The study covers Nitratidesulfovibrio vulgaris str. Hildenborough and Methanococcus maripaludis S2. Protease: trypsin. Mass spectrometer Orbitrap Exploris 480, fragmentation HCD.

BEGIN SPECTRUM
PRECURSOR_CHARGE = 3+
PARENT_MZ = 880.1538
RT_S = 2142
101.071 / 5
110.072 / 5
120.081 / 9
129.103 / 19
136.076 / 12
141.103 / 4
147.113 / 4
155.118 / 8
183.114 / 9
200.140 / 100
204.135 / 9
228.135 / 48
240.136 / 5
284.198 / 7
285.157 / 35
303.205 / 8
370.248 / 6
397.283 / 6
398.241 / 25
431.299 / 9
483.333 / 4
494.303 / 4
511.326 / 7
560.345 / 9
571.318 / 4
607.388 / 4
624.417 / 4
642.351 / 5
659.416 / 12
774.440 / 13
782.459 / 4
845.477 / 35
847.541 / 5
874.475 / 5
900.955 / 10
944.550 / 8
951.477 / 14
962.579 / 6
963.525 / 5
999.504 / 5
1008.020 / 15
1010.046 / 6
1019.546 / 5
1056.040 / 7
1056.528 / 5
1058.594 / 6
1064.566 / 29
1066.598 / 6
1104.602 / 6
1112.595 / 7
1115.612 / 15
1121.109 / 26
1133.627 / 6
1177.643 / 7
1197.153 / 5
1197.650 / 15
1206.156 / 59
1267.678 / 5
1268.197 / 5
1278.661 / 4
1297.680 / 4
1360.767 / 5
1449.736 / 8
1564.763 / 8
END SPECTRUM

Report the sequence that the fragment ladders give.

The 3+ precursor at m/z 880.1538 corresponds to a neutral mass of 2637.440 Da.

y ions read from the C-terminal end; the starting point is water plus a proton (19.018):
y1 147.113: +128.095 = K
y2 204.135: +57.022 = G
y3 303.205: +99.070 = V
y4 431.299: +128.094 = K
y5 560.345: +129.046 = E
y6 659.416: +99.071 = V
y7 774.440: +115.024 = D
y8 845.477: +71.037 = A
y9 944.550: +99.073 = V
y10 1058.594: +114.044 = N
y11 1115.612: +57.018 = G
y12 1278.661: +163.049 = Y
y14 1449.736: +171.075 = perhaps G + N (order unknown)
y15 1564.763: +115.027 = D
From the final y ion to the full peptide (MH+): 1073.68 = residues left unassigned

Start at 1.007 (a proton) and follow the b series from the N-terminus:
b2 228.135: +227.128 = perhaps A + R, or L/I + N, or Q + V (order unknown)
b3 285.157: +57.022 = G
b4 398.241: +113.084 = L/I
b5 511.326: +113.085 = L/I
b6 624.417: +113.091 = L/I
b 1360.767: +736.350 = residues left unassigned

From b 624.417, y 1564.763 and the neutral mass: 450.27 = residues left unassigned

These singly charged ions give only part of the sequence: [227.128 Da]GLLL[450.27 Da]D[171.075 Da]YGNVADVEKVGK. I and L are not distinguished.

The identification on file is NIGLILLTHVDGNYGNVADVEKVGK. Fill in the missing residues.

Gap 227.128 -> NI (227.127)
Gap 450.27 -> LTHV (450.259)
Gap 171.075 -> GN (171.064)
Peptide mass: 2637.413 Da (calculated).

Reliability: 0.99
Assignments: 110.072 -> H immonium | 129.103 -> y1-H2O | 136.076 -> Y immonium | 147.113 -> y1 | 200.140 -> a2 | 204.135 -> y2 | 228.135 -> b2 | 284.198 -> int IGL | 285.157 -> b3 | 303.205 -> y3 | 370.248 -> a4 | 397.283 -> int IGLI | 398.241 -> b4 | 431.299 -> y4 | 483.333 -> a5 | 494.303 -> b5-NH3 | 511.326 -> b5 | 560.345 -> y5 | 607.388 -> b6-NH3 | 624.417 -> b6 | 659.416 -> y6 | 774.440 -> y7 | 845.477 -> y8 | 874.475 -> precursor-NH3+++ | 900.955 -> y17++ | 944.550 -> y9 | 951.477 -> y18++ | 999.504 -> y19-NH3++ | 1008.020 -> y19++ | 1056.040 -> y20-NH3++ | 1058.594 -> y10 | 1064.566 -> y20++ | 1112.595 -> y21-NH3++ | 1115.612 -> y11 | 1121.109 -> y21++ | 1177.643 -> y22++ | 1197.153 -> y23-H2O++ | 1197.650 -> y23-NH3++ | 1206.156 -> y23++ | 1278.661 -> y12 | 1360.767 -> b13 | 1449.736 -> y14 | 1564.763 -> y15